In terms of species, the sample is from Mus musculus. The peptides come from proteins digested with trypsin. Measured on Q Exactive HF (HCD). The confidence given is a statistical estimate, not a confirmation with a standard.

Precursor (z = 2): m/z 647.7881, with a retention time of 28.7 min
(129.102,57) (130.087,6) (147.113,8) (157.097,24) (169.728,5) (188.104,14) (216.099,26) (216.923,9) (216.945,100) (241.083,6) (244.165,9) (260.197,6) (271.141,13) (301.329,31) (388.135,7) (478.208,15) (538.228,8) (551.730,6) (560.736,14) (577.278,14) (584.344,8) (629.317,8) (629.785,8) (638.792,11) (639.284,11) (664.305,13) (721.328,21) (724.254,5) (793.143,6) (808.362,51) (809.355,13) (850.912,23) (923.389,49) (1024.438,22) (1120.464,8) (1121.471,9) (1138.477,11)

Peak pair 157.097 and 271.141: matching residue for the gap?
The residue matching the gap of 114.044 is asparagine (N), residue mass 114.043.

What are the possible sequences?
GVNTDSGSVCREA - 99%

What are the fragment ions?
a(2) 129.102 | b(2) 157.097 | int. NT-CO 188.104 | int. NT 216.099 | b(3) 271.141 | y(4) 478.208 | y(11)-H2O++ 560.736 | y(5) 577.278 | y(6) 664.305 | y(7) 721.328 | y(8) 808.362 | y(9) 923.389 | y(10) 1024.438 | y(11)-H2O 1120.464 | y(11)-H2O iso1 1121.471 | y(11) 1138.477

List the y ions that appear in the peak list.
y4, y5, y6, y7, y8, y9, y10 and y11.

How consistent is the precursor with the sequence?
Using the theoretical m/z of 647.7882, one obtains an error of -0.2 ppm.

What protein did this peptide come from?
Xaa-Pro dipeptidase (Pepd, Q11136), residues 149 to 161.

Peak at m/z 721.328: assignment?
The peak at m/z 721.328 belongs to y(7), i.e. the last 7 residues (GSVCREA), charge 1+.